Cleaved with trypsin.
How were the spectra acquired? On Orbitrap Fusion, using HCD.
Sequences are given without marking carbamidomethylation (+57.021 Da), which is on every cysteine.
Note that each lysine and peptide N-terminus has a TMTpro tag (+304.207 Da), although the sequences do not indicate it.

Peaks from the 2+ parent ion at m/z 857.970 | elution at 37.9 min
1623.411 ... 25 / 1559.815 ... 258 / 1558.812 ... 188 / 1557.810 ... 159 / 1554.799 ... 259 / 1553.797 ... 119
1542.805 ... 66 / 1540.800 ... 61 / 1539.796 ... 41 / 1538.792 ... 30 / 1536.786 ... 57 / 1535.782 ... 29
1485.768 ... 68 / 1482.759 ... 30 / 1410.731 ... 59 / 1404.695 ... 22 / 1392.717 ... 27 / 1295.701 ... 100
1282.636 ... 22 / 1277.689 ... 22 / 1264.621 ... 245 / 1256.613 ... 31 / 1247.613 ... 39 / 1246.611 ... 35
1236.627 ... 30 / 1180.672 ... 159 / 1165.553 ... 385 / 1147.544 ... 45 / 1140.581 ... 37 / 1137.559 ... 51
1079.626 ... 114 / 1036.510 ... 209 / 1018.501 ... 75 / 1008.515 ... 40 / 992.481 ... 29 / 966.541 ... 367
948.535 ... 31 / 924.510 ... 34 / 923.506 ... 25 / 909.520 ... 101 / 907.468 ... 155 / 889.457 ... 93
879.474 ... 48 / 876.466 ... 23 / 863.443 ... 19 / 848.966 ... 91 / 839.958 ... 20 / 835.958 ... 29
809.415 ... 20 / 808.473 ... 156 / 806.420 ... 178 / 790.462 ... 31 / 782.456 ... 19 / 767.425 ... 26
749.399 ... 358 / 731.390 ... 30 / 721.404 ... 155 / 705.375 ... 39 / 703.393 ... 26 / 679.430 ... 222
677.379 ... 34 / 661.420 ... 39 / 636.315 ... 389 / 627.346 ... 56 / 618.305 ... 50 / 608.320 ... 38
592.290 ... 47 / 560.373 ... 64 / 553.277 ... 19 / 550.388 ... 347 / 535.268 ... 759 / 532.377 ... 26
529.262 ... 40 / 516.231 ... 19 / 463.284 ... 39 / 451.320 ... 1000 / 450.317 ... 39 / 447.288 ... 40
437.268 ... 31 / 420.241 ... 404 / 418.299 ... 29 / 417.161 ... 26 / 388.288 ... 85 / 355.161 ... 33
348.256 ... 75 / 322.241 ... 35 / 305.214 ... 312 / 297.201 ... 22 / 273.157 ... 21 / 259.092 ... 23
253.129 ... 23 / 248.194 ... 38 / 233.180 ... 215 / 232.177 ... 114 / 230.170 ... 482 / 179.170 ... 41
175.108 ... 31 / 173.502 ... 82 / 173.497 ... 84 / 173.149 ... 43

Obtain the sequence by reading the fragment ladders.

The neutral mass calculated from the precursor m/z 857.970 and charge 2+ is 1713.925 Da.

y series (read from the C-terminus; start 19.018, water plus a proton):
y1 451.320: +432.302 = K(+304.21)
y2 550.388: +99.068 = V
y3 679.430: +129.042 = E
y4 808.473: +129.043 = E
y5 909.520: +101.047 = T
y6 966.541: +57.021 = G
y7 1079.626: +113.085 = L/I
y8 1180.672: +101.046 = T
y9 1295.701: +115.029 = D
Interval from the last y ion to the full peptide (MH+): 419.23 = D with the terminal +304.21

b ladder (N-terminus first), start = proton (1.007):
b1 420.241: +419.234 = D with the terminal +304.21
b2 535.268: +115.027 = D
b3 636.315: +101.047 = T
b4 749.399: +113.084 = L/I
b5 806.420: +57.021 = G
b6 907.468: +101.048 = T
b7 1036.510: +129.042 = E
b8 1165.553: +129.043 = E
b9 1264.621: +99.068 = V
Mass difference, last b ion to MH+ minus H2O: 432.30 = K(+304.21)

Record: peptide DDTLGTEEVK, matched; mass 1713.928 Da, calculated. Caveat: nothing in these steps tells L from I.

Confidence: 99%
Marked peaks: int(EE) (259.092), whole tag (305.214), int(GTEE) (417.161), b1 (420.241), y1 (451.320), y2-H2O (532.377), b2 (535.268), y2 (550.388), a3 (608.320), b3-H2O (618.305), b3 (636.315), y3-H2O (661.420), y3 (679.430), a4 (721.404), b4-H2O (731.390), b4 (749.399), y4-H2O (790.462), b5 (806.420), y4 (808.473), prec-H2O(2+) (848.966), a6 (879.474), b6-H2O (889.457), b6 (907.468), y5 (909.520), y6-H2O (948.535), y6 (966.541), a7 (1008.515), b7-H2O (1018.501), b7 (1036.510), y7 (1079.626), a8 (1137.559), b8-H2O (1147.544), b8 (1165.553), y8 (1180.672), a9 (1236.627), b9-H2O (1246.611), b9-H2O M+1 (1247.613), b9 (1264.621), y9-H2O (1277.689), y9 (1295.701)